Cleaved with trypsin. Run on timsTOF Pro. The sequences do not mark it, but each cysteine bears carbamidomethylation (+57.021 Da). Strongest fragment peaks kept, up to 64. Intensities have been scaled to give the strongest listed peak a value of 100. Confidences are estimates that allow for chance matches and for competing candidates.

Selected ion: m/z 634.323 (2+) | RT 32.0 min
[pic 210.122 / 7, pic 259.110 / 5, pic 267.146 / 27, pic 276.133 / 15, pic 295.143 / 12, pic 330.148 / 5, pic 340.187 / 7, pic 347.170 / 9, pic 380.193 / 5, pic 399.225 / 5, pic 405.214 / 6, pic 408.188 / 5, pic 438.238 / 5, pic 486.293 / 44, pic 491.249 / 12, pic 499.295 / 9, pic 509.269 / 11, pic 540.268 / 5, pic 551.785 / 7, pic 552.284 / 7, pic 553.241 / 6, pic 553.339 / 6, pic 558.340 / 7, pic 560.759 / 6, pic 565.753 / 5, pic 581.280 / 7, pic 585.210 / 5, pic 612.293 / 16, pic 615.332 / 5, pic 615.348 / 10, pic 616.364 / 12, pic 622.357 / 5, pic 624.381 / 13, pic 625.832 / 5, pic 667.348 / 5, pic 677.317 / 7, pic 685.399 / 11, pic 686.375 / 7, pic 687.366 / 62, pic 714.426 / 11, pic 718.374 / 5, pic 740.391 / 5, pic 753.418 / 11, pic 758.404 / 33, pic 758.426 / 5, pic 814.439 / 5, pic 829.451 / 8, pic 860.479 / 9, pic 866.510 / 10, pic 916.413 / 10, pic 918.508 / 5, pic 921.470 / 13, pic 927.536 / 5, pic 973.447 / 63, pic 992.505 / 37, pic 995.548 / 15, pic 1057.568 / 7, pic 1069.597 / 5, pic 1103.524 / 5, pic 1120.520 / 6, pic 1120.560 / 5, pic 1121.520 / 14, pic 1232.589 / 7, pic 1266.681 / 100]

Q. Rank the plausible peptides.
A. FQAYAPVQTDK
Confidence in the match: very high

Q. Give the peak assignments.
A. y4 491.249 | y6 +PV 687.366 | y7 +A 758.404 | y8 +Y 921.470 | y9 +A 992.505 | y10 +Q 1120.560 | b2 +FQ 276.133 | b3 +A 347.170 | b5 +YA 581.280 | b10 1121.520 | y7-H2O 740.391 | y10-H2O²⁺ 551.785 | b2-NH3 259.110 | b3-NH3 330.148 | b10-H2O 1103.524 | y10-H2O²⁺ isotope 552.284

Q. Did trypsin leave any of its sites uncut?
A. Zero missed sites.

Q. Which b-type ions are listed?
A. b2, b3, b5 and b10.

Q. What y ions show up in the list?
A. y4, y6, y7, y8, y9 and y10.

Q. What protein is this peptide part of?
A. M16 family peptidase (CCNA_02661, A0A0H3CB39), residues 800 to 810.